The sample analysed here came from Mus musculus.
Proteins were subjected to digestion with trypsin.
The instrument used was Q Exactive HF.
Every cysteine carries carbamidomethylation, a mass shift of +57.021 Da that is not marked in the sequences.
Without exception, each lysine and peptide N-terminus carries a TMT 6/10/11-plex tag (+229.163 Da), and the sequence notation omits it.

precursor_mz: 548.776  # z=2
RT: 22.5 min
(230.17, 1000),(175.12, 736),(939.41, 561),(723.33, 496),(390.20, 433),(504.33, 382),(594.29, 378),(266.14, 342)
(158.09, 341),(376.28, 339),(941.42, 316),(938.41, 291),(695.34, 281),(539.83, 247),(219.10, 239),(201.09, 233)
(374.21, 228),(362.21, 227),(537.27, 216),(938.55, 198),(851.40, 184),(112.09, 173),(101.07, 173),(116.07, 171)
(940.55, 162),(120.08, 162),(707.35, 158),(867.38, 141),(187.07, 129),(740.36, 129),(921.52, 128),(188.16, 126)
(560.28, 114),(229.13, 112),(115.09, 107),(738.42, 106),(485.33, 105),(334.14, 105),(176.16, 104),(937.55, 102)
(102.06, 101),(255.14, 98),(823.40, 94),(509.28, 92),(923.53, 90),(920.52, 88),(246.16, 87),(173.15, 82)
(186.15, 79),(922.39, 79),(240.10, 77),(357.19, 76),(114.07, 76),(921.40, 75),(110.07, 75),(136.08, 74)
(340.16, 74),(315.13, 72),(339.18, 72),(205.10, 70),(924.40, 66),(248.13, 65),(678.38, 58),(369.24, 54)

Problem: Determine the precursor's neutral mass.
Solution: 1095.537 Da, found by subtracting 1.00728 from the m/z and multiplying the difference by 2.

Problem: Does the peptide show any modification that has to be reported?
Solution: No, there is none to report.

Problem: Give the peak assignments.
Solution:
y1 +R	175.12
y2 +A	246.16
y3 +Q	374.21
y5 +GE	560.28
y6 +F	707.35
b1 +C	390.20
b2 +F	537.27
b3 +G	594.29
b4 +E	723.33
b5 +Q	851.40
y1-NH3	158.09
y2-NH3	229.13
y3-NH3	357.19
a1	362.21
a2	509.28
a4	695.34
a5	823.40
int. GEQ	315.13
int. FGE	334.14
Imm-Q	101.07
Imm-E	102.06
Imm-R-NH3	112.09
Imm-F	120.08
cleaved tag	230.17

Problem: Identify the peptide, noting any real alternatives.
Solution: CFGEQAR (prob. 99%)

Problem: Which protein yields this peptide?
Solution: Aminoacyl tRNA synthase complex-interacting multifunctional protein 2 (Aimp2, Q8R010), residues 168 to 174.